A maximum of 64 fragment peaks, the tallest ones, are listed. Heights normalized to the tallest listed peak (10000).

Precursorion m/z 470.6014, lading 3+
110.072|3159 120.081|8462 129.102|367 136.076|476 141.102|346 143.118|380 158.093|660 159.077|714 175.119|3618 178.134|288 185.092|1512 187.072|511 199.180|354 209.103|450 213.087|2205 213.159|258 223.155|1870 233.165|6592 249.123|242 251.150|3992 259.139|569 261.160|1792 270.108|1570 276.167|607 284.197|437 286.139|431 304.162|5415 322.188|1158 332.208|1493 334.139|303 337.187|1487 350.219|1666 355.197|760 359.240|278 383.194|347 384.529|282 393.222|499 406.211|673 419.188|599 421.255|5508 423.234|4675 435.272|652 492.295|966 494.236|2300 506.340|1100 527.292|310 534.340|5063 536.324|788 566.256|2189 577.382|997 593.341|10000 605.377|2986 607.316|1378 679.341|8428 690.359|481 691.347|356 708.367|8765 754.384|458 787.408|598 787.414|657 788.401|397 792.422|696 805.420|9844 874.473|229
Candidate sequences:
* HLVALAPDGIFTR (confident, 99%)
Matched intensity: 73% | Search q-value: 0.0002 | Observed mass: 1408.782 Da | Residues whose order the peaks leave open: H1-L2
Ion assignments: 593.341 is y_5, 805.420 is y_7, 708.367 is y_6, 120.081 is imm(F), 233.165 is internal IF-CO, 421.255 is b_4, 534.340 is b_5, 423.234 is y_3, 251.150 is b_2, 175.119 is y_1, 110.072 is imm(H), 605.377 is b_6, 213.087 is internal PD, 223.155 is a_2, 261.160 is internal IF, 350.219 is b_3, 270.108 is internal PDG, 185.092 is internal PD-CO, 332.208 is b_3-H2O, 577.382 is a_6, 536.324 is y_4, 406.211 is y_3-NH3, 158.093 is y_1-NH3, 276.167 is y_2, 787.408 is y_7-H2O, 259.139 is y_2-NH3, 690.359 is y_6-H2O, 284.197 is internal LVA, 286.139 is internal DGI, 788.401 is y_7-NH3, 691.347 is y_6-NH3, 383.194 is internal PDGI, 213.159 is internal LV, 249.123 is internal FT, 874.473 is b_9

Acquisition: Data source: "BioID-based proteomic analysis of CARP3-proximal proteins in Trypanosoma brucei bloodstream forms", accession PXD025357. The sample was obtained from Trypanosoma brucei. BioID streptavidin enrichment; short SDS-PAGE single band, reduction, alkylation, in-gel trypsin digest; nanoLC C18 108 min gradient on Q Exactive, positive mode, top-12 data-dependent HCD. Sample details: material: cells; time: bloodstream form. Protease for the digest: trypsin. Acquired on Q Exactive. Fragment m/z values are singly charged equivalents where a charge could be assigned, and as recorded otherwise.